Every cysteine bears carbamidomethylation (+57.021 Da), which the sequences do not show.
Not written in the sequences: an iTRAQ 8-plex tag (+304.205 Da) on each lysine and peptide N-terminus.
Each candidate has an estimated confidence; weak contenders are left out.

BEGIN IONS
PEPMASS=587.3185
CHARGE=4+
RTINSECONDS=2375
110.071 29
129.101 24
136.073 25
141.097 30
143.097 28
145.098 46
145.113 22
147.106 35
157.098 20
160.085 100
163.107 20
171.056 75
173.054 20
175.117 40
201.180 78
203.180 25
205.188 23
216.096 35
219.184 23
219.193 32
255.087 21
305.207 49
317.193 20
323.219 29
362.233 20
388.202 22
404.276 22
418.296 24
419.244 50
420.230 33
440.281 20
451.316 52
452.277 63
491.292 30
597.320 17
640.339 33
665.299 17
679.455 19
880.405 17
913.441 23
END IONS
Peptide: DKEVTALTSQMDMLR
Conf.: fairly confident, 90%
Formula: C85[13C]14H172N26[15N]2O32S2; Theoretical neutral mass: 2345.2544 Da; Error: -4.1 ppm; Matched intensity: 14%; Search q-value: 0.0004; Neutral mass: 2345.245 Da; Stretches of unproven order: K2-E3, V4-T8, S9-Q10, M11-D12, M13-L14
Identified fragments:
y3 419.24
y1 175.12
b1 420.23
b3(2+) 491.29
y5 665.30
y7 880.41

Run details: The biological source of the sample is Mus musculus. An isogenic pair of normal and Ras-transformed NIH-3T3 mouse fibroblasts was used to test how three chemically different Hsp90 inhibitors (geldanamycin, PU-H71, pochoxime A) change the proteome, and whether transformed cells are more sensitive. Cells were treated at IC25 doses or with DMSO for 24 h, and the eight conditions were multiplexed with iTRAQ 8-plex in three biological experiments, each fractionated before LC-MS/MS. Recorded for this sample: material: cultured fibroblast cells; time: 24 h treatment; medium: DMEM with 10% fetal bovine serum; mixed in run: normal NIH-3T3 and Ras-transformed NIH-3T3 cells treated with vehicle (DMSO), geldanamycin, PU-H71 or pochoxime A. Cleaved with trypsin. Instrument for these spectra: TripleTOF 5600.